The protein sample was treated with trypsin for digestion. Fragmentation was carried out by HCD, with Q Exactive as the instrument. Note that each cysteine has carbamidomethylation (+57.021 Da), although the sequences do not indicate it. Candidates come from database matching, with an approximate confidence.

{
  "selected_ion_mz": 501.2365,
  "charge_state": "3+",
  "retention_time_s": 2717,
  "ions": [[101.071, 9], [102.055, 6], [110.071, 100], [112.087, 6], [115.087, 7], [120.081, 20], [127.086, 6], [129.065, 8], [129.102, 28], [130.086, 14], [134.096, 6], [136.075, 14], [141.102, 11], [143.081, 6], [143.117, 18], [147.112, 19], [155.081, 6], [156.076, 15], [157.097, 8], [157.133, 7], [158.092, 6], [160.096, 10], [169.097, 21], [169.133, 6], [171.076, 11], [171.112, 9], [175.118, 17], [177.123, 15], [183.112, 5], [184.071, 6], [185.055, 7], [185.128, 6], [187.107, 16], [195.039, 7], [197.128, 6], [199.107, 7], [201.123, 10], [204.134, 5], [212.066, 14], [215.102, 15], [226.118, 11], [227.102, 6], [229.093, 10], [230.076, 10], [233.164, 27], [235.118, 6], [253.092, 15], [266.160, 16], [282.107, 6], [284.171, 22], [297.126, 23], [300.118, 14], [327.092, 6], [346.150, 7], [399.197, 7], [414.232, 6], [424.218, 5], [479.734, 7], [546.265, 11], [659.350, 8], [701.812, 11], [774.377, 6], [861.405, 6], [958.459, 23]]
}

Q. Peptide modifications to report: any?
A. No modifications to list.

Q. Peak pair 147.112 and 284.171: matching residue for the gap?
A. The peaks are 137.059 apart, matching histidine (H) with residue mass 137.059.

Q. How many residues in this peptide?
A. It has 13 residues.

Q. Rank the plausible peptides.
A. VDNNTPSDIFDHK [very high, 99%]

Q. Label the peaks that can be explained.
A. imm(H) (110.071); imm(F) (120.081); y1-H2O (129.102); y1-NH3 (130.086); y1 (147.112); a2 (187.107); b2 (215.102); y2-H2O (266.160); int. PSD-H2O (282.107); y2 (284.171); int. PSD (300.118); y3 (399.197); y8²⁺ (479.734); y4 (546.265); y5 (659.350); y12²⁺ (701.812); y6 (774.377); y7 (861.405); y8 (958.459)

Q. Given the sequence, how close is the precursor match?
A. Theoretical m/z 501.2354; mass error +2.1 ppm.

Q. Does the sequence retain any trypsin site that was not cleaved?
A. No missed cleavages.

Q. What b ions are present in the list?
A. b2.

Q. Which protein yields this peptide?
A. KH domain containing protein (Bma-nova-1, A0A4E9FP06), residues 130 to 142 (shared; other genes: 1).